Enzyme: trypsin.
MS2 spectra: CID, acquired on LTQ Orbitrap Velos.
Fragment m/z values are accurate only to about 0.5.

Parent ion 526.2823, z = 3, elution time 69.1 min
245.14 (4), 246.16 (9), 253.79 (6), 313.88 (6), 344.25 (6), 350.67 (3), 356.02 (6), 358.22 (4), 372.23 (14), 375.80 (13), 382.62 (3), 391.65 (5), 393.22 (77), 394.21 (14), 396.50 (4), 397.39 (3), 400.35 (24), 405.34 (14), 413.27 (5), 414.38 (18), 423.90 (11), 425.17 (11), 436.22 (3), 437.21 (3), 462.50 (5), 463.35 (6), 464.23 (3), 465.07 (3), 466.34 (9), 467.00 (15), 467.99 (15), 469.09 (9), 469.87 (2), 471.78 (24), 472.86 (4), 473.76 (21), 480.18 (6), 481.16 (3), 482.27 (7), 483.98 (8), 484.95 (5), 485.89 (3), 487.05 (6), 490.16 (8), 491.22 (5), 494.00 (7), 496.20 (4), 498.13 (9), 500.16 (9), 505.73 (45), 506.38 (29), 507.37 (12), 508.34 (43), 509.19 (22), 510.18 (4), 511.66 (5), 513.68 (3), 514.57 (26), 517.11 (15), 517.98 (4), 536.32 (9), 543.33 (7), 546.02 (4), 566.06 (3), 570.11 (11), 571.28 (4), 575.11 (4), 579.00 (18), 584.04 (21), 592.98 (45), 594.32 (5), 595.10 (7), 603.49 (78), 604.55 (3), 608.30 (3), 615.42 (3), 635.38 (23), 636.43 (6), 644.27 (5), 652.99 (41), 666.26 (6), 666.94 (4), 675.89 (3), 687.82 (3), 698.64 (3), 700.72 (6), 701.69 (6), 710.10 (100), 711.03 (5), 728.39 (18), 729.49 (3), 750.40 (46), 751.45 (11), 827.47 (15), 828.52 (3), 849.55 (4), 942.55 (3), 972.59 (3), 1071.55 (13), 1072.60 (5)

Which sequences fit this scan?
GTNVDKLVDEIFAR (prob. 99%)

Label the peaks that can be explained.
y(12)++ = 710.10, y(10)++ = 603.49, y(3)+ = 393.22, y(6)+ = 750.40, b(11)++ = 592.98, y(11)++ = 652.99, y(4)+ = 506.38, b(9)++ = 471.78, y(5)+ = 635.38, b(11)-H2O++ = 584.04, b(8)++ = 414.38, b(7)+ = 728.39, b(8)+ = 827.47, b(4)+ = 372.23, y(3)+ M+1 = 394.21, b(8)-H2O++ = 405.34, b(10)+ = 1071.55, y(6)++ = 375.80, y(4)+ M+1 = 507.37, y(7)++ = 425.17, y(6)+ M+1 = 751.45, y(2)+ = 246.16, b(10)++ = 536.32, y(5)+ M+1 = 636.43, y(7)+ = 849.55, a(3)+ = 245.14, b(8)+ M+1 = 828.52, b(9)+ = 942.55, b(6)+ = 615.42, b(7)+ M+1 = 729.49

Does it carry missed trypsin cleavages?
1 missed, following K6.

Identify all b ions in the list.
b4, b6, b7, b8, b9, b10 and b11.

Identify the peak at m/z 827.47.
m/z 827.47 is b(8)+: the first 8 residues (GTNVDKLV), charge 1+.

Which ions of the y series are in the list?
y2, y3, y4, y5, y6, y7, y10, y11 and y12.